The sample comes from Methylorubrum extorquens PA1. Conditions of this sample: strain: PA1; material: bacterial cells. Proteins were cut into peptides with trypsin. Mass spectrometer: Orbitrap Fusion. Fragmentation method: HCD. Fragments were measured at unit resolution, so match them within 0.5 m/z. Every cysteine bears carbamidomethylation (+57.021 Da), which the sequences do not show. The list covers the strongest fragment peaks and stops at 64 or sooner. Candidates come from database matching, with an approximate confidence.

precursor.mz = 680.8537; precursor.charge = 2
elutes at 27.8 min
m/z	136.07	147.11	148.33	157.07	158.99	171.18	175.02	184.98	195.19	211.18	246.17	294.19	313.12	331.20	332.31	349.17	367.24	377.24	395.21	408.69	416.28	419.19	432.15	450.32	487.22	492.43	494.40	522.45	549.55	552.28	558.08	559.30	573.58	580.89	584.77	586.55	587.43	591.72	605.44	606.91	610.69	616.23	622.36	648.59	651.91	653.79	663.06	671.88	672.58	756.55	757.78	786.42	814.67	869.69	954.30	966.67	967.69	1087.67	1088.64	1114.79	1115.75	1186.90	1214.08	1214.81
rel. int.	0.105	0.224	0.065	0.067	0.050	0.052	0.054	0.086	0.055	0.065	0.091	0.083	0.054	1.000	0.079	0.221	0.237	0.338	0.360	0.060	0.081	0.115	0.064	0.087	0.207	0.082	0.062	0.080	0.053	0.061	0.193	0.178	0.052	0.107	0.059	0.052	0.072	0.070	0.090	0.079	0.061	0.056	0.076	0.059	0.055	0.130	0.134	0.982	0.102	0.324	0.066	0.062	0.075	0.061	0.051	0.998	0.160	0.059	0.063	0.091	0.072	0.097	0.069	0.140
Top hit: EAGHPLPGDAAAVR 99%
PTMs: none
Theoretical neutral mass: 1359.6895 Da
Error: +2.4 ppm
Intensity explained: 48%
Cleavages seen: 8 of 13
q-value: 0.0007
Observed mass: 1359.693 Da
Order taken from the database: E1-A2, G3-H4, P7-D9
Assigned peaks: y10 at 966.67 | precursor-H2O++ at 671.88 | b4 at 395.21 | b4-H2O at 377.24 | y8 at 756.55 | a4 at 367.24 | y5 at 487.22 | y10 13C at 967.69 | y13-NH3 at 1214.81 | y12++ at 580.89 | b13 at 1186.90 | b6 at 605.44 | b5 at 492.43 | y4 at 416.28 | b6-H2O at 587.43 | y9 at 869.69 | b12 at 1087.67